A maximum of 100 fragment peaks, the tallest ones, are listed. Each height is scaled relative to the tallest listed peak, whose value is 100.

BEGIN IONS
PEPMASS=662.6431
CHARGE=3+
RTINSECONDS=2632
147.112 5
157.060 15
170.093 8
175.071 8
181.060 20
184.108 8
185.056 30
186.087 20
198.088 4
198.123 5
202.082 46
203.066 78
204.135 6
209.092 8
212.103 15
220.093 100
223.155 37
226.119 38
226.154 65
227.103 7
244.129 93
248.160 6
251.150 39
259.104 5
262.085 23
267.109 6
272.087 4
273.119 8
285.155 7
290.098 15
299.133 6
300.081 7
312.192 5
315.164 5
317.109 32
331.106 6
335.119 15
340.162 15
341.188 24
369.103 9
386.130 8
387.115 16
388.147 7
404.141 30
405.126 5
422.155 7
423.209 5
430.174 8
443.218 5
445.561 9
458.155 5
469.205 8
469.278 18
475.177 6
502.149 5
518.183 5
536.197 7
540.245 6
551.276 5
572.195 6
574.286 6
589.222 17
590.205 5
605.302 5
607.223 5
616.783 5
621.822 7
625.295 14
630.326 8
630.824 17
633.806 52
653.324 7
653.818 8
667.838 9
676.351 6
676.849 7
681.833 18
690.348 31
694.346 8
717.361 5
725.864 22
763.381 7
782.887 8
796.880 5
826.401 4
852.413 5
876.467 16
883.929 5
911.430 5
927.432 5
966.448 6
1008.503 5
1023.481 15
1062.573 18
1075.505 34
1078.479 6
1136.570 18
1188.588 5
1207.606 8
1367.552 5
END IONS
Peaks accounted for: 184.108 int. PN-CO | 186.087 int. AN | 202.082 y2-H2O | 203.066 y2-NH3 | 212.103 int. PN | 220.093 y2 | 226.119 b2-H2O | 226.154 int. PK | 227.103 b2-NH3 | 244.129 b2 | 259.104 int. SNG | 272.087 int. SDS-H2O | 273.119 int. ASN | 285.155 int. NGI | 290.098 int. SDS | 317.109 y3-H2O | 335.119 y3 | 340.162 int. PNQ | 341.188 b3 | 388.147 int. ANSD | 404.141 y4-H2O | 405.126 y4-NH3 | 422.155 y4 | 469.205 int. PNQE | 469.278 b4 | 518.183 y5-H2O | 536.197 y5 | 589.222 y6-H2O | 590.205 y6-NH3 | 605.302 b11++ | 607.223 y6 | 625.295 b12-NH3++ | 633.806 b12++ | 681.833 b13-NH3++ | 690.348 b13++ | 694.346 int. PKPNQE | 717.361 b14-NH3++ | 725.864 b14++ | 782.887 b15++ | 826.401 b16++ | 883.929 b17++ | 927.432 b18++ | 1008.503 b9
Rank 1: KDPKPNQEASNGIANSDSN, probability 0.99
Chemical formula: C79H128N26O34
Calculated monoisotopic mass: 1984.9086 Da
Intensity explained: 61%
Cleavages seen: 12 of 18
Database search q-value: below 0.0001
From protein: Uncharacterized protein (TRIADDRAFT_56433, B3RY44)
Precursor neutral mass: 1984.907 Da

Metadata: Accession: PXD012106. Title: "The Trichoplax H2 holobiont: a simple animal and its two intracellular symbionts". Sample from Trichoplax sp. H2. Experimental condition: material: whole animals. Digest: trypsin. These are HCD spectra acquired on Q Exactive.